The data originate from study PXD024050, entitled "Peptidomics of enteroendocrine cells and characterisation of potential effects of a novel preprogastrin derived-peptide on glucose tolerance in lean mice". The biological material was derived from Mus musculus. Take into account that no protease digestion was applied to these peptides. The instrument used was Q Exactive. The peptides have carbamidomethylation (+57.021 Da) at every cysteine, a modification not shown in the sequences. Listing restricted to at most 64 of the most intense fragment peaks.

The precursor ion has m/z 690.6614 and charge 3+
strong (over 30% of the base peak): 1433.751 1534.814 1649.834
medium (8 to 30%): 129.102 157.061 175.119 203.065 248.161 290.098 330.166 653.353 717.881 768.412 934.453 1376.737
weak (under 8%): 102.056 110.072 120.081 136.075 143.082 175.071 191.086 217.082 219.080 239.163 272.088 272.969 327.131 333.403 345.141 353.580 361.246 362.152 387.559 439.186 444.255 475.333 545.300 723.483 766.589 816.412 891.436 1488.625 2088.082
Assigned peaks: 102.056 imm(E), 120.081 imm(F), 175.071 a2, 175.119 y1, 191.086 SM-CO internal, 203.065 b2, 217.082 DT internal, 219.080 SM internal, 272.088 b3-H2O, 290.098 b3, 345.141 DTGA internal, 653.353 y13++, 816.412 y17-H2O++, 934.453 y19++, 1376.737 y14, 1433.751 y15, 1534.814 y16, 1649.834 y17
Call: SDSMDTGAGSIREAGGAFGKR 0.90
Formula: C83H136N28O32S | Calculated monoisotopic mass: 2068.9596 Da | Matched intensity: 70% | Bonds covered: 8 of 20 | Protein: ATPase inhibitor, mitochondrial (Atp5if1, O35143) | Taxon: Mus musculus | Measured neutral mass: 2068.962 Da